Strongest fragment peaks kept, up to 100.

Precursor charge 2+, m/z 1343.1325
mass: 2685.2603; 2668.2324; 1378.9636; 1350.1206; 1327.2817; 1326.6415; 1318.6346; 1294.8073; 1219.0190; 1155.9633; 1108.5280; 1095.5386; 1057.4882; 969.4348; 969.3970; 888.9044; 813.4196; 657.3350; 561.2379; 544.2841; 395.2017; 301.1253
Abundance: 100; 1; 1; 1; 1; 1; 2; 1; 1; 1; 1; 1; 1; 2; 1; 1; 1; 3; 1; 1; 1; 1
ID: NWLGTPADNPANVTYEEGVYVGYR [fairly confident]
Share of listed intensity explained: 8%
Bond coverage: 6 of 23
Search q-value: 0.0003
Taxon: Flavobacterium johnsoniae
Neutral mass: 2684.250 Da
Fragment assignments: 301.1253 [b2]; 395.2017 [y3]; 657.3350 [y5]; 813.4196 [y7]; 969.4348 [b9]; 1057.4882 [y19^2+]

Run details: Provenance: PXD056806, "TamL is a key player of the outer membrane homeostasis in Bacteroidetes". organism=Flavobacterium johnsoniae. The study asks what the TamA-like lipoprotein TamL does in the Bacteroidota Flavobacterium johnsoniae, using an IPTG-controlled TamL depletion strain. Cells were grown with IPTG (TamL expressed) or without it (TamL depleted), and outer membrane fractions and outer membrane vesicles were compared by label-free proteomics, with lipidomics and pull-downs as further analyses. Sample conditions: medium: CYE medium. Protein cleavage by trypsin. MS/MS acquired on timsTOF Pro.